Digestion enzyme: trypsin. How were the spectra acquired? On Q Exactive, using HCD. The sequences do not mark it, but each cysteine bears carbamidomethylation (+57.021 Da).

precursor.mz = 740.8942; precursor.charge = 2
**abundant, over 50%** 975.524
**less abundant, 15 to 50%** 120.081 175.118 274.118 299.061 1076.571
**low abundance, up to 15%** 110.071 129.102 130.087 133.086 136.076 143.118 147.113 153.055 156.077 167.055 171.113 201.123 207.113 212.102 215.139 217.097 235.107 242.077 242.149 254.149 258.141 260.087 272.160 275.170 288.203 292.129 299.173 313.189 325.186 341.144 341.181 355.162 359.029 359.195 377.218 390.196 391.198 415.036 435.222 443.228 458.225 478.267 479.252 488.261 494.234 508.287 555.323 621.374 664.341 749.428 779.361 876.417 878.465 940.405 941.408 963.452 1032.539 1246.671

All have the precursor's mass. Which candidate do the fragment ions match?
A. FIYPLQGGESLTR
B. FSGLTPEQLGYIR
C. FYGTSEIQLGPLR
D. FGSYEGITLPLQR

FSGLTPEQLGYIR, choice B. Count of matched b and y ions: 1 for A, 12 for B, 2 for C and 2 for D.

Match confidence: 99%
Assigned peaks:
975.524: y8
120.081: F immonium
274.118: b3-H2O
1076.571: y9
175.118: y1
136.076: Y immonium
292.129: b3
488.261: y8++
749.428: y6
508.287: y4
235.107: b2
207.113: a2
171.113: internal-GL
242.149: internal-QL
143.118: internal-GL-CO
621.374: y5
272.160: internal-GLT
878.465: y7
355.162: internal-PEQ
1246.671: y11
215.139: internal-LT
217.097: b2-H2O
254.149: internal-GLT-H2O
288.203: y2
299.173: internal-QLG